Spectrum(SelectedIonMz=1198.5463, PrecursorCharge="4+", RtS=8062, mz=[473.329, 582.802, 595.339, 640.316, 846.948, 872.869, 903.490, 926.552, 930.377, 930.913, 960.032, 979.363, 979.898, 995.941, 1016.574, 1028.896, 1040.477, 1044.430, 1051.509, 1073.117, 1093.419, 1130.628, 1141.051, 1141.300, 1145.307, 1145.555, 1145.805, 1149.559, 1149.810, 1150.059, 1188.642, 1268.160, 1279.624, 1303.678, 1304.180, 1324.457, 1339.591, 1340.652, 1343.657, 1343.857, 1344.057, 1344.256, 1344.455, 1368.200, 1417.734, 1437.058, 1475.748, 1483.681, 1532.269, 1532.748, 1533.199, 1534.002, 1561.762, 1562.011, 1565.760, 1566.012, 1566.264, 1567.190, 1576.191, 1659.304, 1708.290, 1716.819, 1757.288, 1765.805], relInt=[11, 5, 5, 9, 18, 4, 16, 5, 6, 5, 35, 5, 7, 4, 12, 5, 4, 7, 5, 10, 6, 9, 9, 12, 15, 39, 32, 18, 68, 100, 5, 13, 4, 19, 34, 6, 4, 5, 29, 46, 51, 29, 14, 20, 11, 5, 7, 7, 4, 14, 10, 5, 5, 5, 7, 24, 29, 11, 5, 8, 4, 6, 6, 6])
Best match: [+229.1629]-DIHNNNNIDS[+79.9663]S[+79.9663]DNDVEAC[+57.0215]DDLILINYNINGLRNEEK[+229.1629]
Conf.: 90%
Alternative assignments: none in contention
Theoretical neutral mass: 4790.1574 Da
Species: Plasmodium falciparum
Precursor neutral mass: 4790.156 Da
Order taken from the database: D1-H3, S10-D12, N13-D14, C18-D19, N25-K36
Labelled peaks: 582.802 b8(2+) | 595.339 b3 | 640.316 b9(2+) | 846.948 y12(2+) | 872.869 b13-H3PO4(2+) | 903.490 y13(2+) | 930.377 b14-H3PO4(2+) | 960.032 y14(2+) | 979.363 b14(2+) | 1016.574 y15(2+) | 1028.896 b15(2+) | 1044.430 b16-H3PO4(2+) | 1051.509 b7 | 1073.117 y16(2+) | 1093.419 b16(2+) | 1130.628 y17(2+) | 1268.160 y19(2+) | 1279.624 b9 | 1303.678 y20(2+) | 1304.180 y20(2+) M+1 | 1368.200 y21(2+) | 1417.734 y22(2+) | 1437.058 b22(2+) | 1532.269 y24(2+)

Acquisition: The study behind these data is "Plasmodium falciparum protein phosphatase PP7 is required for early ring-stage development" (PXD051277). Species of origin: Plasmodium falciparum 3D7. Recorded for this sample: strain: 3D7 DiCre PP7-HA:loxP; material: schizonts (saponin-lysed parasite pellet); medium: RPMI 1640 with Albumax II in human erythrocytes; extract: SMOAC phosphopeptide enrichment, basic reversed-phase fractionation; tmt channels: vehicle (DMSO) vs rapamycin-induced PP7 disruption, 5 each; fraction: fraction 4. Protein digestion was performed with trypsin. The instrument in this experiment was Orbitrap Eclipse; ions were fragmented by CID.